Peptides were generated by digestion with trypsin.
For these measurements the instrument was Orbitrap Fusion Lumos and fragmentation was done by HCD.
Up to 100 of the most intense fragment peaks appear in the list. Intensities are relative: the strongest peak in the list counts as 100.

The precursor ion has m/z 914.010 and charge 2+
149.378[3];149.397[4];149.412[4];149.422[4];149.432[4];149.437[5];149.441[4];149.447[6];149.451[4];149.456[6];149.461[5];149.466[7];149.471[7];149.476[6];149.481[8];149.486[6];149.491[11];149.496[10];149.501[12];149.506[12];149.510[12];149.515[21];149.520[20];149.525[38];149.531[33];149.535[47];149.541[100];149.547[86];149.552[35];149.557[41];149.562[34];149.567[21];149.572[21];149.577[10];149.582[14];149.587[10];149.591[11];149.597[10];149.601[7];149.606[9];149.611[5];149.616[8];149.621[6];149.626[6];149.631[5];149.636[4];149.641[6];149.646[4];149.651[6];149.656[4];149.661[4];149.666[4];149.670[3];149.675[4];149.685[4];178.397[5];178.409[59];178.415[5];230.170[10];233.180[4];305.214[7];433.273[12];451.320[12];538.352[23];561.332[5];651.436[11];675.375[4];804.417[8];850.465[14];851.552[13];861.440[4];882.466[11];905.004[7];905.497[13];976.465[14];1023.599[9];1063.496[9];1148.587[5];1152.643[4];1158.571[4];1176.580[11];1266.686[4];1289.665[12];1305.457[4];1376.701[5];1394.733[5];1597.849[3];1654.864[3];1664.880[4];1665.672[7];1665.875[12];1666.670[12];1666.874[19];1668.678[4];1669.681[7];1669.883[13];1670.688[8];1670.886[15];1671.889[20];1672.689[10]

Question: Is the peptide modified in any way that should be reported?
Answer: Yes, a TMTpro tag on the N-terminus and a TMTpro tag on K11.

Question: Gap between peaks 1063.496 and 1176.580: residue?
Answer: Gap: 113.084 | Match: leucine or isoleucine (L/I) | Residue mass: 113.084

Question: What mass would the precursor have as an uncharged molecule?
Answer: By the relation M = (m/z − 1.00728) × 2, M is 1826.005 Da.

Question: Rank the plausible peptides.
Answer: [+304.2071]-QQNEGDSIISK[+304.2071] (prob. 0.99)

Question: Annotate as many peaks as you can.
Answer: cleaved tag 305.214, b1 433.273, y1 451.320, y2 538.352, b2 561.332, y3 651.436, b3 675.375, b4 804.417, y5 851.552, b5 861.440, precursor-H2O(2+) 905.004, precursor-NH3(2+) 905.497, b6 976.465, y7 1023.599, b7 1063.496, a8 1148.587, y8 1152.643, b8-H2O 1158.571, b8 1176.580, y9 1266.686, b9 1289.665, b10 1376.701, y10 1394.733

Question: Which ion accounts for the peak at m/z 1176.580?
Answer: m/z 1176.580 is due to b8, that is, the first 8 residues (QQNEGDSI), charge 1+.

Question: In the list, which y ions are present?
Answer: y1, y2, y3, y5, y7, y8, y9 and y10.

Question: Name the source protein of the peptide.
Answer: Thyroid receptor-interacting protein 11 (TRIP11, Q15643), residues 521 to 531.